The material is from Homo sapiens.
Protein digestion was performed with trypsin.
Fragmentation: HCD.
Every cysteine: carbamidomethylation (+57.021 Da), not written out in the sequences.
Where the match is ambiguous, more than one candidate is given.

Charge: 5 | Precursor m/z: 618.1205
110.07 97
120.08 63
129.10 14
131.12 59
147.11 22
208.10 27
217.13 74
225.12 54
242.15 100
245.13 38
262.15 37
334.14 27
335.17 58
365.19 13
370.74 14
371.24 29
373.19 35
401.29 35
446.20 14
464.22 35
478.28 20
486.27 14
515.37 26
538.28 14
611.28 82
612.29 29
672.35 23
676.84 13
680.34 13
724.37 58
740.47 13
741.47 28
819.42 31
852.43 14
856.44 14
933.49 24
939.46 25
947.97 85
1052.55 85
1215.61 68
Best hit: IQPFQNLTLHPASSSLHYSLQLFEGMK [highly likely, 90%]
Molecular formula: C141H216N36O40S
Theoretical neutral mass: 3085.5695 Da
Precursor mass error: -1.1 ppm
Intensity explained: 71%
Bonds covered: 12 of 26
From protein: Branched-chain-amino-acid aminotransferase, mitochondrial (BCAT2, O15382)
Residues: 80-106
Residues whose order the peaks leave open: I1-Q2, P3-F4, Q5-H10, P11-L16, S19-L20, G25-M26
Fragment assignments: [(110.07, "imm H"), (120.08, "imm F"), (129.10, "y(1)-H2O+"), (147.11, "y(1)+"), (217.13, "PF-CO internal"), (225.12, "b(2)-NH3+"), (242.15, "b(2)+"), (245.13, "PF internal"), (334.14, "FEG internal"), (335.17, "y(3)+"), (373.19, "QPF internal"), (446.20, "y(4)-H2O+"), (464.22, "y(4)+"), (486.27, "b(4)+"), (611.28, "y(5)+"), (676.84, "y(11)++"), (724.37, "y(6)+"), (852.43, "y(7)+"), (939.46, "y(17)-NH3++"), (947.97, "y(17)++"), (1052.55, "y(9)+"), (1215.61, "y(10)+")]